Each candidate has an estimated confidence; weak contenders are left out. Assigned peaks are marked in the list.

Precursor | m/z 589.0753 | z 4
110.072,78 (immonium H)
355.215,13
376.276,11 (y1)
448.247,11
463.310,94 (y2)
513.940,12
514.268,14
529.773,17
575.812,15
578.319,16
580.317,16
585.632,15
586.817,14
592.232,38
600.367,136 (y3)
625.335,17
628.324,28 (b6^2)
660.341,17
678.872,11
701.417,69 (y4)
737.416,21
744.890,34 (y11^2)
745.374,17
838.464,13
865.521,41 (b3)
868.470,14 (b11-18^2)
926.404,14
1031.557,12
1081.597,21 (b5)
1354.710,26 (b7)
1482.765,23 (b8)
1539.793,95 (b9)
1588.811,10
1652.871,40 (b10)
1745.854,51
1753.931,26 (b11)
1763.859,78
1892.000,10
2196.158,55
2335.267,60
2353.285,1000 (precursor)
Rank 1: [+229.1629]-K[+229.1629]YN[+0.9840]TDC[+71.0371]VQGLTHSK[+229.1629], high
PTMs: a TMT 6/10/11-plex tag on the N-terminus, a TMT 6/10/11-plex tag on K1, deamidation on N3, propionamide on C6 and a TMT 6/10/11-plex tag on K14
Chemical formula: C94[13C]12H172N23[15N]3O31S
Bond coverage: 10 of 13
From protein: Sodium/potassium-transporting ATPase subunit alpha-3 (Atp1a3, Q6PIC6)
Residues: 44-57
Taxon: Mus musculus
Precursor neutral mass: 2352.272 Da
Order taken from the database: K1-N3, T4-D5

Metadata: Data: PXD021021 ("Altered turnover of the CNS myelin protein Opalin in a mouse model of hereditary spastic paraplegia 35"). Species of origin: Mus musculus. The sample: material: brain myelin; mixed conditions: wild type and FA2H knockout at 6, 13 and 17 months. Digest: trypsin. Spectrometer: LTQ Orbitrap Velos. Note that fragments of known charge are reported as if singly charged.